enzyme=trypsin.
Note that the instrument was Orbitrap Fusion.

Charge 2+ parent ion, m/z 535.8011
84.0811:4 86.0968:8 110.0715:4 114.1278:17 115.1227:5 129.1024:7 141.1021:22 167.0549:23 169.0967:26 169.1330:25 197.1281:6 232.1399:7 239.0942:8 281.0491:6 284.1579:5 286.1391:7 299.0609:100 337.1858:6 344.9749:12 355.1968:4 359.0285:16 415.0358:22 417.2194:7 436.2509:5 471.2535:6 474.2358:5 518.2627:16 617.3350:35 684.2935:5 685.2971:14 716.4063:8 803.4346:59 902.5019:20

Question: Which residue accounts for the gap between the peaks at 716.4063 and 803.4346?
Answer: Observed 87.0283, residue mass 87.0320, matched to serine (S).

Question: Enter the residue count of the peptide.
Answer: 11 residues long.

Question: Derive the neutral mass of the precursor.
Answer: 1069.588 Da [(m/z − 1.00728) × 2].

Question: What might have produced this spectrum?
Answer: {"APVSVVTGANR": "99%"}

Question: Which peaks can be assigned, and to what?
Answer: {"417.22": "y4", "518.26": "y5", "617.34": "y6", "716.41": "y7", "803.43": "y8", "902.50": "y9", "169.10": "b2", "355.20": "b4", "337.19": "b4-H2O", "436.25": "b5-H2O", "141.10": "a2", "284.16": "int. PVS"}

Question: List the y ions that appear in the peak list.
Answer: y4, y5, y6, y7, y8 and y9.

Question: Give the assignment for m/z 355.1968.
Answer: m/z 355.1968 corresponds to b4, i.e. the first 4 residues (APVS), charge 1+.

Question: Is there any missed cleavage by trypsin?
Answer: There are none.

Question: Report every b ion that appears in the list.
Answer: b2 and b4.